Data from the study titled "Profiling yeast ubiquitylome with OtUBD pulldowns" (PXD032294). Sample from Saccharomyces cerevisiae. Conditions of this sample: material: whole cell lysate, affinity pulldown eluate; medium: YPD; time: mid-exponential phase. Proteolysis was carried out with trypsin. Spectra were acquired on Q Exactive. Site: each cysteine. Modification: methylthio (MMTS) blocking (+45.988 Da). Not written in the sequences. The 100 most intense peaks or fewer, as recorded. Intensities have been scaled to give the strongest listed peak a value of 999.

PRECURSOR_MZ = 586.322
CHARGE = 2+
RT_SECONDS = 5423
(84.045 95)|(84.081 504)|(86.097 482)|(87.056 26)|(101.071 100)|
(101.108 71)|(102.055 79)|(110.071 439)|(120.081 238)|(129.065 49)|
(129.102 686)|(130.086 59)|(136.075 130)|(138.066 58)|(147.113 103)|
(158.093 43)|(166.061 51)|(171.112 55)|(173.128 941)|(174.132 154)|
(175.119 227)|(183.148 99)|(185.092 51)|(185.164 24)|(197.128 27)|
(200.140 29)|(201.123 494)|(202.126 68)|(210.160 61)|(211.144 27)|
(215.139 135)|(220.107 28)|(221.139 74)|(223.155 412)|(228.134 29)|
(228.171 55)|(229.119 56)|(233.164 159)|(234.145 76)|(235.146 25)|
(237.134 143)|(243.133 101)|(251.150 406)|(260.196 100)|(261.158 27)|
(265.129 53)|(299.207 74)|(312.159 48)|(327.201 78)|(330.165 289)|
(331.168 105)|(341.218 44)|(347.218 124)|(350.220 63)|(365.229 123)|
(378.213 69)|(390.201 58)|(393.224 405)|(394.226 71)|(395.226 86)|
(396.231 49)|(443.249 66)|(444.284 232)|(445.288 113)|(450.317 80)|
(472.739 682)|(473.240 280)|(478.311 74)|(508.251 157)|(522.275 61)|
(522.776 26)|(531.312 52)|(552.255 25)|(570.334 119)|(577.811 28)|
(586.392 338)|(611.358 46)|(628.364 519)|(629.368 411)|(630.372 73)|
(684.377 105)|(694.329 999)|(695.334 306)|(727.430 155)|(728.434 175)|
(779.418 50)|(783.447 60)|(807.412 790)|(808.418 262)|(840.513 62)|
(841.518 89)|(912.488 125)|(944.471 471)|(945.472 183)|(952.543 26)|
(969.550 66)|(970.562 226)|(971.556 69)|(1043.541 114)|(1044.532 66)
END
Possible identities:
  KVHIWDFAR (99%)
Mods: none | Elemental formula: C56H82N16O12 | Explained intensity: 45% | Bond coverage: 7 of 8 | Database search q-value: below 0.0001 | Protein: Glutamate--tRNA ligase, cytoplasmic (GUS1, P46655) | Protein positions: 422-430 | Order taken from the database: F7-A8
Explained peaks: 694.329: y5, 807.412: y6, 472.739: y7(2+), 84.081: imm K-NH3, 86.097: imm L/I, 944.471: y7, 110.071: imm H, 393.224: y3, 695.334: y5+i, 473.240: y7(2+)+i, 808.418: y6+i, 120.081: imm F, 175.119: y1, 945.472: y7+i, 508.251: y4, 347.218: b3-H2O, 365.229: b3, 1043.541: y8, 450.317: a4, 478.311: b4, 101.108: a1, 394.226: y3+i, 350.220: int(VHI), 210.160: b2-H2O, 522.275: y8(2+), 228.171: b2, 779.418: b6, 158.093: y1-NH3, 577.811: parent-NH3(2+), 211.144: b2-NH3, 522.776: y8(2+)+i, 552.255: int(HIWD)
Likely interfering peptide: TVEIVPSPISK/2 at m/z 585.34, with 147.113: y1, 201.123: b2, 234.145: y2, 330.165: b3, 443.249: b4, 444.284: y4, 531.312: y5, 628.364: y6, 727.430: y7, 840.513: y8